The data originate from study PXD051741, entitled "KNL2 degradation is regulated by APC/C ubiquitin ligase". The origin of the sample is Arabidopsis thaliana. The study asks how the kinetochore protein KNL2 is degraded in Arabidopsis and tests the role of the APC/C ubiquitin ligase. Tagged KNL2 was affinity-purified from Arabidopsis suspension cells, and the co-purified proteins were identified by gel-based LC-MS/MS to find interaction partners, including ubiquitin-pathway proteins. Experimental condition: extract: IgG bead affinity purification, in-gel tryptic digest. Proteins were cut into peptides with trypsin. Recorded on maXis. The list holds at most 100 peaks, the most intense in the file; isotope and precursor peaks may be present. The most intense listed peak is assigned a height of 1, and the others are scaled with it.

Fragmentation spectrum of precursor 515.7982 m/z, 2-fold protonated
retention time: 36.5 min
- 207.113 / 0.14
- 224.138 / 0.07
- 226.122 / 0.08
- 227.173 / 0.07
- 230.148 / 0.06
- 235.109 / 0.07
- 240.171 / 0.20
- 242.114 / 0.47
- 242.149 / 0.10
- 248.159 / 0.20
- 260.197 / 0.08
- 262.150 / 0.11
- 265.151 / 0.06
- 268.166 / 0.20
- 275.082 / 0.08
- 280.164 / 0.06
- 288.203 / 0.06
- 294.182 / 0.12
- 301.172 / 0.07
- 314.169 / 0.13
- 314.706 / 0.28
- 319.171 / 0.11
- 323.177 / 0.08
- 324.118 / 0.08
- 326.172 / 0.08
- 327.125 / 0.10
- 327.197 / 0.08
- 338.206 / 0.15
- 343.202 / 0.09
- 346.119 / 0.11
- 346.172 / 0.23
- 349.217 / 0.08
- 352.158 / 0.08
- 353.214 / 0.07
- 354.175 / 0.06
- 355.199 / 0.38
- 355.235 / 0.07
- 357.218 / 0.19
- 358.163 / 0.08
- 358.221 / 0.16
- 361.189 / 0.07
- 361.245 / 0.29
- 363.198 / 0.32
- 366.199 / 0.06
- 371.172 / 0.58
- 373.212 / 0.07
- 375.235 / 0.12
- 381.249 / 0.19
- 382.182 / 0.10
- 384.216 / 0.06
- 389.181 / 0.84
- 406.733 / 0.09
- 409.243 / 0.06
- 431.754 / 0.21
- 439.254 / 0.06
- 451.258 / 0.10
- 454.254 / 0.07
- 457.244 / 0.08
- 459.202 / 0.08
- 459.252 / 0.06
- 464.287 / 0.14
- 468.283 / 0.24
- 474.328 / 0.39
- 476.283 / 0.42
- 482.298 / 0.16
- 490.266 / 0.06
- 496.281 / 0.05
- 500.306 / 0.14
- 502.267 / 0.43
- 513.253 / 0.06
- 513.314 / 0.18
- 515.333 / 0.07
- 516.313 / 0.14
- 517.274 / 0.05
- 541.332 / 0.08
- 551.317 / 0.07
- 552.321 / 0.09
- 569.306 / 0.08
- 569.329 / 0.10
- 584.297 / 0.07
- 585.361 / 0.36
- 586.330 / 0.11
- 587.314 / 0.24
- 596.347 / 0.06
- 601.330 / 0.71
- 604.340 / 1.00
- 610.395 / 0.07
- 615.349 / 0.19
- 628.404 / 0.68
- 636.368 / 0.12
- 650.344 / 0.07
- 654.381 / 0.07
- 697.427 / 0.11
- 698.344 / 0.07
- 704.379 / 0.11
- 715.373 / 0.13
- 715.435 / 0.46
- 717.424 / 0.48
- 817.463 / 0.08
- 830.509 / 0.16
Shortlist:
#1 EALIQITSR [0.99]
Mods: none | Monoisotopic mass: 1029.5819 Da | Matched intensity: 20%
What each peak is: y2 (262.150) | b3 (314.169) | y3-NH3 (346.172) | y3 (363.198) | b4-H2O (409.243) | y4-NH3 (459.252) | y4 (476.283) | y5-H2O (586.330) | y5-NH3 (587.314) | y5 (604.340) | y6 (717.424) | y7 (830.509)